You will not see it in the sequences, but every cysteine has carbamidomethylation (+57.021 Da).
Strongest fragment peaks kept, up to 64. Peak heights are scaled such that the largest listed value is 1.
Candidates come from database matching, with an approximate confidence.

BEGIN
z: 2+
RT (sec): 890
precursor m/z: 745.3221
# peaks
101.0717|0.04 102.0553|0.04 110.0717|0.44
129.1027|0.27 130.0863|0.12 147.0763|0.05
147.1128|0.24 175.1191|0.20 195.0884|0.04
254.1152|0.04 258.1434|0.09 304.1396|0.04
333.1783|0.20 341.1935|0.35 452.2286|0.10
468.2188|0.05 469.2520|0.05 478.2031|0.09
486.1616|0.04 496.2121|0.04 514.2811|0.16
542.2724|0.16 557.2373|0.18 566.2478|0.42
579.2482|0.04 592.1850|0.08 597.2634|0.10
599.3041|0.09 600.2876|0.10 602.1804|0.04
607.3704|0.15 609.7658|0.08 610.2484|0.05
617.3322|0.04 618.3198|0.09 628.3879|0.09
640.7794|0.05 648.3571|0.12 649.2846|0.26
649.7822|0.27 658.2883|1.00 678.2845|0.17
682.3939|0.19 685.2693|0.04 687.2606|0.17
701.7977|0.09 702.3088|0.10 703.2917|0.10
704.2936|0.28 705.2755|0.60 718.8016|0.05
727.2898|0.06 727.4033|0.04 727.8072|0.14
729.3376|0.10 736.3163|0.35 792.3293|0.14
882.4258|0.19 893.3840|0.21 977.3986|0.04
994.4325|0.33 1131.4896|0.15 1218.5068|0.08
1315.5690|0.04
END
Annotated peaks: 101.0717 immonium Q; 102.0553 immonium E; 110.0717 immonium H; 129.1027 y1-H2O; 130.0863 y1-NH3; 147.0763 a2; 147.1128 y1; 254.1152 b3-H2O; 258.1434 y2-H2O; 333.1783 y3; 468.2188 a5; 478.2031 b5-H2O; 496.2121 b5; 557.2373 y10-H2O²⁺; 566.2478 y10²⁺; 579.2482 b6-H2O; 597.2634 b6; 609.7658 y11²⁺; 649.2846 y12-H2O²⁺; 649.7822 y12-NH3²⁺; 658.2883 y12²⁺; 678.2845 y6; 701.7977 y13²⁺; 736.3163 p-H2O²⁺; 792.3293 y7; 893.3840 y8; 977.3986 y9-NH3; 994.4325 y9; 1131.4896 y10; 1218.5068 y11; 1315.5690 y12
ID: SSPSHTTNGCQGEK (high, 99%)
Precursor error: +2.2 ppm; Explained intensity: 58%; Protein: Mitochondrial protein C2orf69 (C2orf69, Q8N8R5); Species: Homo sapiens

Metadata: The origin of the sample is Homo sapiens. Conditions of this sample: material: cell line; strain: A2780CP70. Enzymatic digestion was performed using trypsin. For these spectra the fragmentation method was HCD.